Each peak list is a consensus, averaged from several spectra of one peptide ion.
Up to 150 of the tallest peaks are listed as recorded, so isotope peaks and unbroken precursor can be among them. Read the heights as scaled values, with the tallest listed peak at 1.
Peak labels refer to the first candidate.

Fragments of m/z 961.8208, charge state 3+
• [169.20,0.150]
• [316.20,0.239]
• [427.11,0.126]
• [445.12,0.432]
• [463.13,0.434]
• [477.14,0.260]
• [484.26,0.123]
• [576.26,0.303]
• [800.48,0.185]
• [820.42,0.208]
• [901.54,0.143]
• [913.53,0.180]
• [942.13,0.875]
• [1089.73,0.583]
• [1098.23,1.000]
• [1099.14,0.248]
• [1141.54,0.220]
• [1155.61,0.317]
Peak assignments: 316.20 b3 | 445.12 b4-H2O | 463.13 b4 | 576.26 b5 | 800.48 y13^2+ | 913.53 y15^2+ | 942.13 y16^2+ | 1098.23 y19^2+ | 1141.54 y9 | 1155.61 b21-H2O^2+
Top hit: VDTM(+15.99)IIQAIGLLDDLDKELNTYAM(+15.99)R
Estimated confidence: fairly confident
Modified residues: oxidation on M4 and oxidation on M24

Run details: The sample was sourced from Zea mays. Fragmented using HCD. Expect fragment mass errors of up to 0.5 m/z.